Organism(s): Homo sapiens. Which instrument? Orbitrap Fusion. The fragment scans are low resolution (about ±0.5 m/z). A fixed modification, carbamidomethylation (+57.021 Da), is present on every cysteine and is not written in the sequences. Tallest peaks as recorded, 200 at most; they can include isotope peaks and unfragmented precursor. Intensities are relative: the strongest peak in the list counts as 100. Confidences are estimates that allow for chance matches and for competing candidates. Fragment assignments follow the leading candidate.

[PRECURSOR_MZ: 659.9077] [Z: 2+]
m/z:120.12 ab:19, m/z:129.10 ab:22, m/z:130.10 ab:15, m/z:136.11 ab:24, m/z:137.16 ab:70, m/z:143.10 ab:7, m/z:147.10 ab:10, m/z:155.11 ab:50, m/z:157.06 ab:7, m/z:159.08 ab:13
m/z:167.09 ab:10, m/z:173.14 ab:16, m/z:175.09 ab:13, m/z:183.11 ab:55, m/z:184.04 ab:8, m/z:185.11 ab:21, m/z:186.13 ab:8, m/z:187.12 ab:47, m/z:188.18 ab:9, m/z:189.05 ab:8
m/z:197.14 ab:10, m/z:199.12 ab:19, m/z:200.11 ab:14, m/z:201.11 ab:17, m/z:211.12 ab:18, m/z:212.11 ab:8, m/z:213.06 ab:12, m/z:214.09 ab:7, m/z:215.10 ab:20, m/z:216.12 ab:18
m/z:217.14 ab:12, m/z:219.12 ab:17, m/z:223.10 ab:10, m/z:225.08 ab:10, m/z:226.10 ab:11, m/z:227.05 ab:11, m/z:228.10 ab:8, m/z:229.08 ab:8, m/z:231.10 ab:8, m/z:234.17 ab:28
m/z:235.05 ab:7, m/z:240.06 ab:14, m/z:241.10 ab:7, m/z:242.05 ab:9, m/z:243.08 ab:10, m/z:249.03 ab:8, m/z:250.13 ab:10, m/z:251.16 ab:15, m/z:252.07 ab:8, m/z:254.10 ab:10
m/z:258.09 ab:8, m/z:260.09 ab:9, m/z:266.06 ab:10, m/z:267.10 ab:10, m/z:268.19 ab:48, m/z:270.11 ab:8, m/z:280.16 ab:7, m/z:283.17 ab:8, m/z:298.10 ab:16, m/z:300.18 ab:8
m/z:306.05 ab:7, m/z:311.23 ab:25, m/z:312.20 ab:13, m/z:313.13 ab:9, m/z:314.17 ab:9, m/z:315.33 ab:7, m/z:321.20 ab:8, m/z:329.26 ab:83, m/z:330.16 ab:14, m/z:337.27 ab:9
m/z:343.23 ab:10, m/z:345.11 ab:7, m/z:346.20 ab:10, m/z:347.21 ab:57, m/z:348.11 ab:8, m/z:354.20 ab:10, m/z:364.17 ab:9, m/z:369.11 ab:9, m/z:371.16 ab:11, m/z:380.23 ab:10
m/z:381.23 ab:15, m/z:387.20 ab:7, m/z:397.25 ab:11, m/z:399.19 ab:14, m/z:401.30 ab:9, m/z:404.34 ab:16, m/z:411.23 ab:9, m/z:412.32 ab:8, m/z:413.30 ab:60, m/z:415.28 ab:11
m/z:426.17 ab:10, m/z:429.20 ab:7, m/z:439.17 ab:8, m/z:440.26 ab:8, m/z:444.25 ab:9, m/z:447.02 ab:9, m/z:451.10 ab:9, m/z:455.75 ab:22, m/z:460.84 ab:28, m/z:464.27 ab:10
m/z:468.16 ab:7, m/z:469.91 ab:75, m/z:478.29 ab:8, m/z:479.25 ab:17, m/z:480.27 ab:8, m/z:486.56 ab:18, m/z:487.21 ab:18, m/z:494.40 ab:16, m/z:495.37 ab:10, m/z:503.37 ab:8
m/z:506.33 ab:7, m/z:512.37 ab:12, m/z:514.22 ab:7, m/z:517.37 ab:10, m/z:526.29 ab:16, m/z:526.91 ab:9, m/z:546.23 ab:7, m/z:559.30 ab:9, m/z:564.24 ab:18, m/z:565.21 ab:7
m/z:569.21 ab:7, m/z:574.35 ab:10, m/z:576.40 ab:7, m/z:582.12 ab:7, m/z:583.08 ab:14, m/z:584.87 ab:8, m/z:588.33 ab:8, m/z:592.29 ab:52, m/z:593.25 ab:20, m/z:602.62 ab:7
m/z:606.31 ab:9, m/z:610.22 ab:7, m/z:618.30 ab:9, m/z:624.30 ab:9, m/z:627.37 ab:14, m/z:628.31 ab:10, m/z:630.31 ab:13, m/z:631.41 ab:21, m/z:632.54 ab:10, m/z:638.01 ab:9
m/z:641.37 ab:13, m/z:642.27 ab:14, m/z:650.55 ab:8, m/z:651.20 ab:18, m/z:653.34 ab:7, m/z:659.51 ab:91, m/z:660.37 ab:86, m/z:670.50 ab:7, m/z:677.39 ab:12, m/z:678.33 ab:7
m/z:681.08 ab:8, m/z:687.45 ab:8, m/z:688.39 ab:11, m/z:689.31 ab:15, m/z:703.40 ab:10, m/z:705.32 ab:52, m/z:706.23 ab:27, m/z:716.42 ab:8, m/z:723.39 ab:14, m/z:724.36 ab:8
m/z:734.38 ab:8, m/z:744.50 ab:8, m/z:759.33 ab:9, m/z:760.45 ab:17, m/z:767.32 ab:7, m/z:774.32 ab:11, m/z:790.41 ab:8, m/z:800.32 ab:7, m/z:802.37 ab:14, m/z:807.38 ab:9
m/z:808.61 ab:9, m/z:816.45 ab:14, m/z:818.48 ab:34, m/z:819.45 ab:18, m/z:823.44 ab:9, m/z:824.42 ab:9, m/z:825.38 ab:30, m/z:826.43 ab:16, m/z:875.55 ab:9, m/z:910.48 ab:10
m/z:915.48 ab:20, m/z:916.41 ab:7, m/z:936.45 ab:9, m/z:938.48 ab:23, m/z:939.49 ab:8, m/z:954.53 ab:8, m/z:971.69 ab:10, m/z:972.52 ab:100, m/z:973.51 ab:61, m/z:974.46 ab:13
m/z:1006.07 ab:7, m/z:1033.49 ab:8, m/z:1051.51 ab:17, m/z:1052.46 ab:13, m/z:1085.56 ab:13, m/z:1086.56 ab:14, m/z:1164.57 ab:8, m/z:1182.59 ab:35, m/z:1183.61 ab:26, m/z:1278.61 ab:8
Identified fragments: 137.16 y1-H2O, 155.11 y1, 234.17 b2, 250.13 y2-H2O, 251.16 y2-NH3, 268.19 y2, 329.26 b3-H2O, 347.21 b3, 381.23 y3, 413.30 b7++, 426.17 b4-H2O, 444.25 b4, 469.91 b8++, 494.40 y4, 559.30 b5, 592.29 y10++, 631.41 y5, 632.54 y5 M+1, 688.39 b6, 760.45 y6, 807.38 b7-H2O, 825.38 b7, 826.43 b7 M+1, 875.55 y7, 938.48 b8, 939.49 b8 M+1, 954.53 y8-H2O, 972.52 y8, 973.51 y8 M+1, 1051.51 b9, 1052.46 b9 M+1, 1085.56 y9, 1182.59 y10, 1183.61 y10 M+1
Match: K[Label:13C(6)15N(2)]PIPDEHLILK[Label:13C(6)15N(2)] (prob. 99%)
Mods: a heavy SILAC label on K1 and a heavy SILAC label on K11; Elemental formula: C49[13C]12H103N11[15N]4O16; Theoretical neutral mass: 1317.7991 Da; Backbone bonds with an ion: 10 of 10; Protein match: Protein transport protein Sec31A (SEC31A, O94979); Protein positions: 1110-1120; Species: Homo sapiens; Order taken from the database: none